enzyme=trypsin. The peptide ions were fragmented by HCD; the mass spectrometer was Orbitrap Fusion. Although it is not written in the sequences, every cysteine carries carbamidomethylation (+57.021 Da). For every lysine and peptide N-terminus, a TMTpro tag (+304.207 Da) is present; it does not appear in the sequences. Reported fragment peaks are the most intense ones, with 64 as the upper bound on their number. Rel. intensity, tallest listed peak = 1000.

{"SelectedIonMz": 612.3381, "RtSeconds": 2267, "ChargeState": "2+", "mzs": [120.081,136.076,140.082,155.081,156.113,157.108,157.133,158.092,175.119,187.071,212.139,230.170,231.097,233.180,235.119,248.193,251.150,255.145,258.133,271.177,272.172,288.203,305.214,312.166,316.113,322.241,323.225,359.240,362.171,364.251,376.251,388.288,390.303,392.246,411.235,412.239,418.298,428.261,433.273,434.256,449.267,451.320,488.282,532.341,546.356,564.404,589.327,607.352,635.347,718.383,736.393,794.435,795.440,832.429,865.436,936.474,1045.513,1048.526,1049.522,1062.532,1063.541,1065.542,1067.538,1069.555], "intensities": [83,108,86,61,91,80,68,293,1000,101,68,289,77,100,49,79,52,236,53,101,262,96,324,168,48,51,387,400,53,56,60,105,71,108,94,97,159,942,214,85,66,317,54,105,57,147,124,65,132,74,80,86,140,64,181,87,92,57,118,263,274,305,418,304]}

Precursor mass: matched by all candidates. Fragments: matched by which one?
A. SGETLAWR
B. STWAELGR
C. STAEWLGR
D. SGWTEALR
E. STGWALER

Candidate D. Matched b and y ions per candidate: 4 for A, 3 for B, 3 for C, 12 for D and 5 for E.

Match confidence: firm
Annotation:
m/z 157.108: y1-18
m/z 158.092: y1-17
m/z 175.119: y1
m/z 271.177: y2-17
m/z 288.203: y2
m/z 305.214: whole tag
m/z 359.240: y3
m/z 364.251: a1
m/z 392.246: b1
m/z 449.267: b2
m/z 488.282: y4
m/z 589.327: y5
m/z 607.352: a3
m/z 635.347: b3
m/z 718.383: b4-18
m/z 736.393: b4
m/z 832.429: y7
m/z 865.436: b5
m/z 936.474: b6